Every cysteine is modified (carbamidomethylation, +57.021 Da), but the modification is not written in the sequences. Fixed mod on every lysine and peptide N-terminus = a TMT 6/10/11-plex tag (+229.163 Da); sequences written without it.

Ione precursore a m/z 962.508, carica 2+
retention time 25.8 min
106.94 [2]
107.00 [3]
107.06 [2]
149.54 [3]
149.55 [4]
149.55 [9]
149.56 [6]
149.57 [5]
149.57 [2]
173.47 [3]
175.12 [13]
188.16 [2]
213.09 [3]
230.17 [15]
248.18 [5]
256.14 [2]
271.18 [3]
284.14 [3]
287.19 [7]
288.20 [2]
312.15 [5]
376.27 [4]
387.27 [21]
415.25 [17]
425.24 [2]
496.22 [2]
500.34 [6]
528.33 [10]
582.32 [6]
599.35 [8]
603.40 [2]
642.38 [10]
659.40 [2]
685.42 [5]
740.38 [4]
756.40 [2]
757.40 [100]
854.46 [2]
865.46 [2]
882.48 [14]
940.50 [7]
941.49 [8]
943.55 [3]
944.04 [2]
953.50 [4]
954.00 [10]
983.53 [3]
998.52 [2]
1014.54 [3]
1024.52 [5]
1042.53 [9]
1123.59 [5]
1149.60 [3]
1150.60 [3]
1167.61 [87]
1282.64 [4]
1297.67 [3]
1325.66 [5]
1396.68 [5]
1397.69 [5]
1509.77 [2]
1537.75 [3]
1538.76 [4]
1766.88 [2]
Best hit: GQINDPSTPWPDVIR (0.99)
Formula: C83[13C]4H135N22[15N]O26
Share of listed intensity explained: 84%
Bond coverage: 12 of 14
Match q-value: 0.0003
Source protein: Deacetylase-like protein (CTHT_0024250, G0S5B8)
Protein positions: 190-204
Organism: Chaetomium thermophilum
Stretches of unproven order: P9-W10, P11-D12
Peak labels: y1 = 175.12, internal DP = 213.09, tag ion = 230.17, internal PW-CO = 256.14, y2-NH3 = 271.18, internal PW = 284.14, b1 = 287.19, y2 = 288.20, internal PDV = 312.15, y3 = 387.27, b2 = 415.25, internal PDVI = 425.24, internal PWPD = 496.22, a3 = 500.34, b3 = 528.33, y5-NH3 = 582.32, y5 = 599.35, b4 = 642.38, b5-NH3 = 740.38, b5 = 757.40, b6 = 854.46, y7-NH3 = 865.46, y7 = 882.48, b7 = 941.49, precursor-H2O++ = 953.50, precursor-NH3++ = 954.00, y8 = 983.53, a8 = 1014.54, b8-H2O = 1024.52, b8 = 1042.53, y10-H2O = 1149.60, y10-H2O iso1 = 1150.60, y10 = 1167.61, y11 = 1282.64, a10 = 1297.67, b10 = 1325.66, y12 = 1396.68, y12 iso1 = 1397.69, y13 = 1509.77, b12 = 1537.75, b12 iso1 = 1538.76

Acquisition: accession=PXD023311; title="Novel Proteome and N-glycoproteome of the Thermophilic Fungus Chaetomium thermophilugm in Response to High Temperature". Organism: Thermochaetoides thermophila. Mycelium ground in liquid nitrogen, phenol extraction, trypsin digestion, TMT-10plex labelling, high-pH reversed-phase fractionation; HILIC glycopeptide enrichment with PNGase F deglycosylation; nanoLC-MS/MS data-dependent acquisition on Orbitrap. Sample details: strain: CGMCC 3.17990; material: mycelium; medium: CCM medium; time: 3 days growth; temperature: 30, 50 and 55 °C mixed in one TMT set; fraction: 1. Proteins were cut into peptides with trypsin. Data were collected with HCD fragmentation on Q Exactive Plus.